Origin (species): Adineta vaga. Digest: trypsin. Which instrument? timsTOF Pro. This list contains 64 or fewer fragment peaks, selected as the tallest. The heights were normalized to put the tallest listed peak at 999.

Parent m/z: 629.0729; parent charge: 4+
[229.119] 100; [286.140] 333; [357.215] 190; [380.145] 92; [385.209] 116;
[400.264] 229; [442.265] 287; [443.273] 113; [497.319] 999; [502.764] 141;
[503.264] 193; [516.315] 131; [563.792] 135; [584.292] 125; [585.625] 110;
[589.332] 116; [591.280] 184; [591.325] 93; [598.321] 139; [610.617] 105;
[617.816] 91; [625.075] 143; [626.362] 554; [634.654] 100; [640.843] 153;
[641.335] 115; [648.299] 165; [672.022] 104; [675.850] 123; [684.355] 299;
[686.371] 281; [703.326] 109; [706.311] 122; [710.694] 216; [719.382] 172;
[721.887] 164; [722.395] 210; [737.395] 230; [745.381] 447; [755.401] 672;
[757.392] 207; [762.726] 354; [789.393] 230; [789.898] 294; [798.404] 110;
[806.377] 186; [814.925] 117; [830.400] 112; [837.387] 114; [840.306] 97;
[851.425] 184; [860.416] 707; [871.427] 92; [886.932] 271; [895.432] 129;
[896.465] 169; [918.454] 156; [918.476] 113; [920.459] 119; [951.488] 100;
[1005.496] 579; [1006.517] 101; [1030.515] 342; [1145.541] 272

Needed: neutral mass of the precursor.
It is 2512.262 Da, since (m/z − 1.00728) × 4 gives that value.

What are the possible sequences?
DLGVDIKPHQEYLSYEEPPKR
Estimated confidence: 99%

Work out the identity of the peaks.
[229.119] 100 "b2+"; [286.140] 333 "b3+"; [357.215] 190 "a4+"; [380.145] 92 "internal SYE"; [385.209] 116 "b4+";
[400.264] 229 "y3+"; [442.265] 287 "n/a"; [443.273] 113 "n/a"; [497.319] 999 "y4+"; [502.764] 141 "n/a";
[503.264] 193 "y8++"; [516.315] 131 "n/a"; [563.792] 135 "n/a"; [584.292] 125 "n/a"; [585.625] 110 "n/a";
[589.332] 116 "n/a"; [591.280] 184 "n/a"; [591.325] 93 "n/a"; [598.321] 139 "n/a"; [610.617] 105 "n/a";
[617.816] 91 "n/a"; [625.075] 143 "n/a"; [626.362] 554 "y5+"; [634.654] 100 "n/a"; [640.843] 153 "n/a";
[641.335] 115 "y10++"; [648.299] 165 "n/a"; [672.022] 104 "y16+++"; [675.850] 123 "n/a"; [684.355] 299 "n/a";
[686.371] 281 "n/a"; [703.326] 109 "n/a"; [706.311] 122 "n/a"; [710.694] 216 "n/a"; [719.382] 172 "n/a";
[721.887] 164 "n/a"; [722.395] 210 "n/a"; [737.395] 230 "y6-H2O+"; [745.381] 447 "n/a"; [755.401] 672 "y6+";
[757.392] 207 "n/a"; [762.726] 354 "n/a"; [789.393] 230 "b14-H2O++"; [789.898] 294 "b14-NH3++"; [798.404] 110 "b14++";
[806.377] 186 "n/a"; [814.925] 117 "n/a"; [830.400] 112 "n/a"; [837.387] 114 "n/a"; [840.306] 97 "n/a";
[851.425] 184 "n/a"; [860.416] 707 "n/a"; [871.427] 92 "b15-NH3++"; [886.932] 271 "y14++"; [895.432] 129 "n/a";
[896.465] 169 "n/a"; [918.454] 156 "n/a"; [918.476] 113 "y7+"; [920.459] 119 "n/a"; [951.488] 100 "n/a";
[1005.496] 579 "y8+"; [1006.517] 101 "n/a"; [1030.515] 342 "n/a"; [1145.541] 272 "n/a"

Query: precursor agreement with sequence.
Expected m/z 629.0722; deviation +1.1 ppm.

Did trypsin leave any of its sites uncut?
n = 1; after K20.

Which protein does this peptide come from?
Electron transfer flavoprotein subunit beta (EDS130_LOCUS31562, A0A815ETC2, Adineta ricciae), residues 212 to 232; it is shared, with other genes numbering 4.

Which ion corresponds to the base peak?
m/z 497.319 is assigned as y4+, that is, the last 4 residues (PPKR), charge 1+.